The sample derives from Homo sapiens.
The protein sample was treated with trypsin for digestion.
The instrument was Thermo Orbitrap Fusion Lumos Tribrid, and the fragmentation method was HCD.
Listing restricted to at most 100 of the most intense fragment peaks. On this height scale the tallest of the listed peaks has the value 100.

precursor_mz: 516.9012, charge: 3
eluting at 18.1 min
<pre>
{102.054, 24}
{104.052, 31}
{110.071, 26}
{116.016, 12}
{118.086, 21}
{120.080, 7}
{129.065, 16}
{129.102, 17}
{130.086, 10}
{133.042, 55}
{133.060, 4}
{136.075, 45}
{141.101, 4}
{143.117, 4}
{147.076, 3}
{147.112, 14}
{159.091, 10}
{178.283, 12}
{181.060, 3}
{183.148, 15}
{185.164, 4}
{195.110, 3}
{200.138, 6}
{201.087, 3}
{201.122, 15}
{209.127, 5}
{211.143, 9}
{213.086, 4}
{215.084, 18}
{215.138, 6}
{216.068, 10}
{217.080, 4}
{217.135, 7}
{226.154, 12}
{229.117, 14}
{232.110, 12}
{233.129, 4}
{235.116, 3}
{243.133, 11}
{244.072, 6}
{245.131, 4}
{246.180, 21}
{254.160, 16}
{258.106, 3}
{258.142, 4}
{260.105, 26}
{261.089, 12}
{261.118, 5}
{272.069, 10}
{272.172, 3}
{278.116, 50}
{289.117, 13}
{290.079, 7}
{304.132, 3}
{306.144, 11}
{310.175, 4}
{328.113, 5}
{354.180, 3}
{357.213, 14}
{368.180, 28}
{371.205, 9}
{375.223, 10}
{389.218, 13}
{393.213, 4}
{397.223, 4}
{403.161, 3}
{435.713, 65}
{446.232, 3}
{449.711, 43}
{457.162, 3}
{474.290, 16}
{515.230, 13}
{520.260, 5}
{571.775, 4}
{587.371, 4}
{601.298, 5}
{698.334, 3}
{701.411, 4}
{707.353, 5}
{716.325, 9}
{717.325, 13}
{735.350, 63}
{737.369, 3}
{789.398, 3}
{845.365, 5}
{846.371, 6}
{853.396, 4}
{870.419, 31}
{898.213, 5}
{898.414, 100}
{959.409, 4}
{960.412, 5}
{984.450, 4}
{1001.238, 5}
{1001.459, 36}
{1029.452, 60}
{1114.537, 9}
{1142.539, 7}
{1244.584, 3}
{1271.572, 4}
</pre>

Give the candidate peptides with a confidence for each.
RPHETGGYMLEC(cam)V (99%)

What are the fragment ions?
102.054 imm. E, 104.052 imm. M, 110.071 imm. H, 118.086 y(1), 133.042 imm. C(cam), 136.075 imm. Y, 254.160 b(2), 260.105 y(2)-H2O, 278.116 y(2), 368.180 b(7)^2, 403.161 internal LEC(cam), 449.711 b(8)^2, 515.230 b(9)^2, 520.260 b(4), 571.775 b(10)^2, 707.353 a(7), 735.350 b(7), 870.419 a(8), 898.414 b(8), 1001.459 a(9), 1029.452 b(9), 1114.537 a(10), 1142.539 b(10), 1271.572 b(11)

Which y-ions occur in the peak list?
y1 and y2.